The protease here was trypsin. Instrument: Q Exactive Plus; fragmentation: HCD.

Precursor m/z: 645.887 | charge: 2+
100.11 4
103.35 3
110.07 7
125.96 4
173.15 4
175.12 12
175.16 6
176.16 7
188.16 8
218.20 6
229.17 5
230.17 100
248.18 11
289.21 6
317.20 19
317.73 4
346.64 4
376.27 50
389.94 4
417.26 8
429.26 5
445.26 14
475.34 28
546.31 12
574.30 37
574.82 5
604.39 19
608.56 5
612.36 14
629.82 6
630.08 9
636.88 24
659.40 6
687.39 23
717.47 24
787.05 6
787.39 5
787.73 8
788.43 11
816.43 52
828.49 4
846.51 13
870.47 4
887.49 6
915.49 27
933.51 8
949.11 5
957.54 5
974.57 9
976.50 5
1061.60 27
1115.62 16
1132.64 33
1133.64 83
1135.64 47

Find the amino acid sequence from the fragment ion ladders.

At charge 2+, a precursor m/z of 645.887 gives a neutral mass of 1289.759 Da.

Stepping through the y ions from the C-terminus, beginning from water plus a proton (19.018):
y1 376.27: +357.25 = K(+229.16)
y2 475.34: +99.07 = V
y3 604.39: +129.05 = E
y4 717.47: +113.08 = L/I
y5 846.51: +129.04 = E
y6 974.57: +128.06 = Q
How far from the last y ion to MH+? 316.20 = S with the terminal +229.16

b series, reading in from the N-terminus, initial value a proton (1.007):
b1 317.20: +316.19 = S with the terminal +229.16
b2 445.26: +128.06 = Q
b3 574.30: +129.04 = E
b4 687.39: +113.09 = L/I
b5 816.43: +129.04 = E
b6 915.49: +99.06 = V
The last b ion falls 357.27 short of MH+ minus water, which corresponds to K(+229.16)

The match is [TMT6plex]-SQELEVK[TMT6plex] (calculated mass 1289.760 Da). The ladders do not distinguish L from I.

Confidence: 0.99
Peak annotations: 376.27 y1, 475.34 y2, 604.39 y3, 717.47 y4, 846.51 y5, 974.57 y6, 317.20 b1, 445.26 b2, 574.30 b3, 687.39 b4, 816.43 b5, 915.49 b6, 957.54 y6-NH3, 289.21 a1, 417.26 a2, 546.31 a3, 788.43 a5, 636.88 precursor-H2O(2+), 230.17 cleaved tag